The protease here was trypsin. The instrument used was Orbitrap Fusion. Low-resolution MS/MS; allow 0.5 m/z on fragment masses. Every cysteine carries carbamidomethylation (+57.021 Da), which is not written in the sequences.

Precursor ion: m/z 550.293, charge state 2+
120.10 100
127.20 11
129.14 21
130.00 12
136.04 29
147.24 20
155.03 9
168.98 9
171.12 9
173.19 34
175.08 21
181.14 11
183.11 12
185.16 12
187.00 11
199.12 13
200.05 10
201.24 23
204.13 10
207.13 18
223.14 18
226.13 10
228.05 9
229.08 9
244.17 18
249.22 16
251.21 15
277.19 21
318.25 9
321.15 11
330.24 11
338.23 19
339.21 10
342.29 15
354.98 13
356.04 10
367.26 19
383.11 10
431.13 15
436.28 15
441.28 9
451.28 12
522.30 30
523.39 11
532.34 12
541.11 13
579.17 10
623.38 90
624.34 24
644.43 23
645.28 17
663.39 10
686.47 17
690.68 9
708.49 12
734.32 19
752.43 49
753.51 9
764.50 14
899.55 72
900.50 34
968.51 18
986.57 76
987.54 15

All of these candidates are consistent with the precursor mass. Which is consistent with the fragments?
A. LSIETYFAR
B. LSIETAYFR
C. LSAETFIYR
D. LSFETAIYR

Select D (LSFETAIYR). Matched fragment ions of the b and y series: 4 for A, 4 for B, 6 for C and 9 for D.

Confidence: 99%
Peaks accounted for: 175.08 = y1 +R; 338.23 = y2 +Y; 451.28 = y3 +I; 522.30 = y4 +A; 623.38 = y5 +T; 752.43 = y6 +E; 899.55 = y7 +F; 986.57 = y8 +S; 201.24 = b2 +LS; 321.15 = y2-NH3; 968.51 = y8-H2O; 183.11 = b2-H2O; 330.24 = b3-H2O; 173.19 = a2; 120.10 = imm(F); 136.04 = imm(Y); 523.39 = y4 isotope; 624.34 = y5 isotope; 753.51 = y6 isotope; 900.50 = y7 isotope; 987.54 = y8 isotope